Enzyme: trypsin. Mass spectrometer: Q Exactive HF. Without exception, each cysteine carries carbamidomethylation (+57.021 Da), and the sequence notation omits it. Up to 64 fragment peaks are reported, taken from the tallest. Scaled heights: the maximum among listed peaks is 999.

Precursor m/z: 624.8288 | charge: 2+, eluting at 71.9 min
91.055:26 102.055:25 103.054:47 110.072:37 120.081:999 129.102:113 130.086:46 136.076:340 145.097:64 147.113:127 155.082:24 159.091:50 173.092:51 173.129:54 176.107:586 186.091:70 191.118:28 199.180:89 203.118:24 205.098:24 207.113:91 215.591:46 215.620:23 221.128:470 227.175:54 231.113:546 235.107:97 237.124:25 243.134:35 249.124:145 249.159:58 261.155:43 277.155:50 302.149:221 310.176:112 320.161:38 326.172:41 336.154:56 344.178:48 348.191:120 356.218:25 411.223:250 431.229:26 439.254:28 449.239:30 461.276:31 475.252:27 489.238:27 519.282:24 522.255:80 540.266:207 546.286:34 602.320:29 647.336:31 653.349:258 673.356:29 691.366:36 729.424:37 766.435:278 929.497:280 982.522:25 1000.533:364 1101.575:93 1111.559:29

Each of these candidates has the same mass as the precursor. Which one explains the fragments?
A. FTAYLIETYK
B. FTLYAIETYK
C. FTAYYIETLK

A; FTAYLIETYK.

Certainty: very high
Ion assignments:
  120.081 immonium F
  231.113 b2-H2O
  221.128 a2
  1000.533 y8
  136.076 immonium Y
  929.497 y7
  766.435 y6
  653.349 y5
  411.223 y3
  302.149 b3-H2O
  540.266 y4
  249.124 b2
  147.113 y1
  348.191 internal-AYL
  129.102 y1-H2O
  310.176 y2
  235.107 internal-AY
  1101.575 y9
  207.113 internal-AY-CO
  199.180 internal-LI-CO
  522.255 y4-H2O
  145.097 internal-TA-CO
  249.159 internal-YL-CO
  336.154 internal-TAY
  227.175 internal-LI
  173.092 internal-TA
  277.155 internal-YL
  344.178 internal-IET
  130.086 y1-NH3
  326.172 internal-IET-H2O
  320.161 b3
  243.134 internal-IE
  461.276 internal-AYLI
  449.239 internal-TAYL
  102.055 immonium E
  982.522 y8-H2O
  356.218 internal-LIE
  519.282 internal-YLIE
  155.082 internal-TA-H2O